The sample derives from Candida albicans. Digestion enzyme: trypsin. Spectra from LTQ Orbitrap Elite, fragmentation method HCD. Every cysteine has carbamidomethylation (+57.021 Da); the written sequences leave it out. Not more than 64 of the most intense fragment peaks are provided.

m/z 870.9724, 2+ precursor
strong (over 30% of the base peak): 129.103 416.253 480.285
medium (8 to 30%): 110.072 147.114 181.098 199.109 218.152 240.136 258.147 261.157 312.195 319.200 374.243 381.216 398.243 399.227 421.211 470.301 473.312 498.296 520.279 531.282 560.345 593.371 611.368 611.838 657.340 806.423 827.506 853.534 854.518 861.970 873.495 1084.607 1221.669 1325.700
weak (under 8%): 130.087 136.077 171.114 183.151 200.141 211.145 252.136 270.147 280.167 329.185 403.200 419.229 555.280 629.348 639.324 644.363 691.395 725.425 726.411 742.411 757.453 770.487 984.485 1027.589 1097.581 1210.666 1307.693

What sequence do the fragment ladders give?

The precursor, m/z 870.9724 with charge state 2+, has neutral mass 1739.930 Da.

Here is the y series, read from the C-terminus and starting from water plus a proton (19.018):
y1 147.114: +128.096 = K
y2 218.152: +71.038 = A
y3 319.200: +101.048 = T
y4 416.253: +97.053 = P
y5 531.282: +115.029 = D
y6 644.363: +113.081 = L/I
y7 757.453: +113.090 = L/I
y? 1027.589: +270.136 = perhaps N + R (order unknown)
y? 1084.607: +57.018 = G
y? 1221.669: +137.062 = H
Beyond the last y ion, up to the whole peptide (MH+): 519.27 = unidentified residues

Reading from the N-terminal end, the b series starts at a proton (1.007):
b2 258.147: +257.140 = perhaps E + K, or R + T (order unknown)
b3 421.211: +163.064 = Y
b4 520.279: +99.068 = V
b5 657.340: +137.061 = H
b? 1097.581: +440.241 = unidentified residues
b? 1210.666: +113.085 = L/I
b? 1325.700: +115.034 = D

Combined: {257.140}YVHG{270.136}LLDPTAK. These steps give only the mass of each gap. L is written for L/I.

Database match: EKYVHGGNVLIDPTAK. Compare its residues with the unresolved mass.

257.140: EK, 257.138 by calculation
270.136: GNV, 270.133 by calculation
Its calculated mass is 1739.921 Da, and the precursor gives 1739.930.

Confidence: 99%
What each peak is: 110.07 (immonium H) | 129.10 (y1-H2O) | 130.09 (y1-NH3) | 136.08 (immonium Y) | 147.11 (y1) | 171.11 (int. PT-CO) | 181.10 (int. PT-H2O) | 199.11 (int. PT) | 200.14 (y2-H2O) | 218.15 (y2) | 240.14 (b2-H2O) | 252.14 (int. PTA-H2O) | 258.15 (b2) | 270.15 (int. PTA) | 319.20 (y3) | 398.24 (y4-H2O) | 399.23 (y4-NH3) | 403.20 (b3-H2O) | 416.25 (y4) | 421.21 (b3) | 520.28 (b4) | 531.28 (y5) | 629.35 (a5) | 639.32 (b5-H2O) | 644.36 (y6) | 657.34 (b5) | 742.41 (y14++) | 757.45 (y7) | 861.97 (precursor-H2O++) | 1027.59 (y10) | 1084.61 (y11) | 1097.58 (b10) | 1210.67 (b11) | 1221.67 (y12) | 1307.69 (b12-H2O) | 1325.70 (b12)